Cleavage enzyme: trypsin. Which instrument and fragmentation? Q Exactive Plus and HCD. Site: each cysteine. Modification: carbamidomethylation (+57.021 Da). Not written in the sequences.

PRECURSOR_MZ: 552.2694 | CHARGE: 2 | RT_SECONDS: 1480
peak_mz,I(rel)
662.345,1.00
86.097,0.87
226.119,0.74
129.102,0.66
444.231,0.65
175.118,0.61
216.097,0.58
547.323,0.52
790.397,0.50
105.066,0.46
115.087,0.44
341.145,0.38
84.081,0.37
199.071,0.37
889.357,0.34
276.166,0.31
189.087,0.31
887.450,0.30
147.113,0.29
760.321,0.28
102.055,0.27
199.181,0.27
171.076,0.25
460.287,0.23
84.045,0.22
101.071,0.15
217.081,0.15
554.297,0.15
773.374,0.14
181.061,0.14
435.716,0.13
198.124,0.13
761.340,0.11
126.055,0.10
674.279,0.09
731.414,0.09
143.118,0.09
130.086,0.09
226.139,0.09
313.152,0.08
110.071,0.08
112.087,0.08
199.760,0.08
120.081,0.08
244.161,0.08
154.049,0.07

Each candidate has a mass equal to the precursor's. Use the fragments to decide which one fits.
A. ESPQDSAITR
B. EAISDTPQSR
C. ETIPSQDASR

Candidate A. b and y ions matched in the spectrum: 9 for A, 1 for B and 1 for C.

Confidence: 99%
Fragment matches:
- imm E-H2O, 84.05
- imm L/I, 86.10
- imm Q, 101.07
- a1, 102.06
- imm R-NH3, 112.09
- y1, 175.12
- a2, 189.09
- int PQ-CO, 198.12
- b2-H2O, 199.07
- b2, 217.08
- int PQ, 226.12
- y2, 276.17
- int SPQ, 313.15
- int PQD, 341.15
- y8-NH3++, 435.72
- y8++, 444.23
- y4, 460.29
- y5, 547.32
- y6, 662.35
- y7-NH3, 773.37
- y7, 790.40
- y8, 887.45